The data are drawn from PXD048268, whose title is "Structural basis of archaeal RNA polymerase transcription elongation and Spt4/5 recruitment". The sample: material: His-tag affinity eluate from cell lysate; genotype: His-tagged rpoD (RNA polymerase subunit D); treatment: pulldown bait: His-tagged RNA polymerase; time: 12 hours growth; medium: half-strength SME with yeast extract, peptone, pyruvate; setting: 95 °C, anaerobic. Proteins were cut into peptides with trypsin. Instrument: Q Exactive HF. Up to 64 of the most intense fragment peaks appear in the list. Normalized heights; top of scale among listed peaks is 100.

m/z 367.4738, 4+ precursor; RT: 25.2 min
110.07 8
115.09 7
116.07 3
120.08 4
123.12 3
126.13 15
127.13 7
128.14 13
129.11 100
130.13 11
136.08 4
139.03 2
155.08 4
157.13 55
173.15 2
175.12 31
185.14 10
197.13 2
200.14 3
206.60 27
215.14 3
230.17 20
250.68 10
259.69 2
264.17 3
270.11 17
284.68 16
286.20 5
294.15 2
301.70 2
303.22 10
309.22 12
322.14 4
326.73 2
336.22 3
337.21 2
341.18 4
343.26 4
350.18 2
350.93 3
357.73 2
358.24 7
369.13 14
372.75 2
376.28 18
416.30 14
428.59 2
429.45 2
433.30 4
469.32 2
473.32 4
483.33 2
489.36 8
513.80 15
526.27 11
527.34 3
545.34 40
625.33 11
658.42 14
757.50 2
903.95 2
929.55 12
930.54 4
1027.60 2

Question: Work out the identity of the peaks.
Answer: 157.13 [a2]; 175.12 [y1]; 200.14 [y3-NH3^2]; 264.17 [y4-H2O^2]; 270.11 [int(PGD)]; 303.22 [y2]; 416.30 [y3]; 513.80 [y9^2]; 527.34 [y4-H2O]; 545.34 [y4]; 658.42 [y5]; 757.50 [y6]; 929.55 [y8]

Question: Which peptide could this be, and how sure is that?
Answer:
#1 ALGAKPGDVIEIKR (confident, 99%)

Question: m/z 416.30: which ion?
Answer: The identity of the m/z 416.30 peak is y3: the last 3 residues (IKR), charge 1+.

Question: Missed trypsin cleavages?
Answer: The number of missed sites is 1: after K13.